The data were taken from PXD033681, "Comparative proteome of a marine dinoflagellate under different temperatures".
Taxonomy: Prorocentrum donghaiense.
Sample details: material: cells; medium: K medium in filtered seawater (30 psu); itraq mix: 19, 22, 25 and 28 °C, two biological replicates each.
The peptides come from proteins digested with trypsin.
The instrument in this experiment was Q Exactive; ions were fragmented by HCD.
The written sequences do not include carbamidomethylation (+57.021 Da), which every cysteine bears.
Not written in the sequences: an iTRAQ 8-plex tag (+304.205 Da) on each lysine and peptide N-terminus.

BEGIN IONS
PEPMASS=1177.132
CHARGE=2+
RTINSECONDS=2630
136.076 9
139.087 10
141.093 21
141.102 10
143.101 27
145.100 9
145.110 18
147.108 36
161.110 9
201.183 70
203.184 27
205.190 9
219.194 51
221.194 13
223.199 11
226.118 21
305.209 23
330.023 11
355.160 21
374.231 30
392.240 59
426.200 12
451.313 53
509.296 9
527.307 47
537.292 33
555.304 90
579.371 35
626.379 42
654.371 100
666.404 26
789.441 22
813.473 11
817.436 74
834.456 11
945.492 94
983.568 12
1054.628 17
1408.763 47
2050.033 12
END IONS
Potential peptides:
#1 SYVYQPQEAGLFSGAK: confident, 99%
Mods: only the fixed ones; Chemical formula: C94[13C]14H165N25[15N]2O31; Monoisotopic mass: 2352.2575 Da; Share of listed intensity explained: 67%; Bond coverage: 10 of 15
Matched peaks:
* 136.08 = Y immonium
* 226.12 = internal QP
* 305.21 = intact tag
* 355.16 = internal PQE
* 392.24 = b1
* 426.20 = internal YVY
* 451.31 = y1
* 527.31 = a2
* 537.29 = b2-H2O
* 555.30 = b2
* 579.37 = y3
* 626.38 = a3
* 654.37 = b3
* 666.40 = y4
* 789.44 = a4
* 813.47 = y5
* 817.44 = b4
* 945.49 = b5
* 983.57 = y7
* 1408.76 = y11